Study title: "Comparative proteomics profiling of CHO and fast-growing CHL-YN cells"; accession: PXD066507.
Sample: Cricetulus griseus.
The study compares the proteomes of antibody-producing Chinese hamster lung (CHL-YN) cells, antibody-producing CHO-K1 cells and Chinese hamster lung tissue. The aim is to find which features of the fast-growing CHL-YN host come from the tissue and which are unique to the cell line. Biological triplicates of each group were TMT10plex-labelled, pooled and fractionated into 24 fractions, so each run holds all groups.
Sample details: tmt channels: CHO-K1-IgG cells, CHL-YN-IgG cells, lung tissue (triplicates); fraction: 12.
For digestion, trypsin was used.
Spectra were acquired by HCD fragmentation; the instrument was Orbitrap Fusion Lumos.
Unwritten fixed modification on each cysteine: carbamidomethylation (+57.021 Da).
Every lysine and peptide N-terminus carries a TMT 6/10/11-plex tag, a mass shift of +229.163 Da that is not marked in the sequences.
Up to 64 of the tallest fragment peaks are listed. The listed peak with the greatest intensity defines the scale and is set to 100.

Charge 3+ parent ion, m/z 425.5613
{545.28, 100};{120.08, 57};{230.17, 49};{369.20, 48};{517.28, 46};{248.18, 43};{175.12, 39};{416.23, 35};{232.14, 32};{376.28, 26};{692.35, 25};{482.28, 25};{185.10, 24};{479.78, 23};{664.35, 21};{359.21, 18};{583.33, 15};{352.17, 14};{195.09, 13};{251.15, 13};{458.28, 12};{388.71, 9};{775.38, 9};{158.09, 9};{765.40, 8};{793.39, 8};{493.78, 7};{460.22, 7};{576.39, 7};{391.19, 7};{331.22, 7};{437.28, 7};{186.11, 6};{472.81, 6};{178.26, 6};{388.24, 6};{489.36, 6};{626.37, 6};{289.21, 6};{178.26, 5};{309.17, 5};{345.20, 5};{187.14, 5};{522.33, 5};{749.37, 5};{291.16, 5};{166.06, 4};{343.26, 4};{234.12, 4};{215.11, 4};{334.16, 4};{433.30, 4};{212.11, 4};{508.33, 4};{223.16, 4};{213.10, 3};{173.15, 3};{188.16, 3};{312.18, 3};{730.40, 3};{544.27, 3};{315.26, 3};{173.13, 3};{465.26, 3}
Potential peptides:
1. EGEFTLHGR (prob. 99%)
Modifications: only the fixed ones | Elemental formula: C53[13C]4H88N15[15N]O17 | Cleavages seen: 8 of 8
Peak labels: 545.28 (b3), 120.08 (immonium F), 230.17 (cleaved tag), 369.20 (y3), 517.28 (a3), 175.12 (y1), 416.23 (b2), 232.14 (y2), 692.35 (b4), 482.28 (y4), 185.10 (y3 2+), 664.35 (a4), 359.21 (b1), 583.33 (y5), 352.17 (y3-NH3), 195.09 (int HG), 251.15 (int LH), 775.38 (b5-H2O), 158.09 (y1-NH3), 765.40 (a5), 793.39 (b5), 331.22 (a1), 388.24 (a2), 215.11 (y2-NH3), 223.16 (int LH-CO), 730.40 (y6), 465.26 (y4-NH3)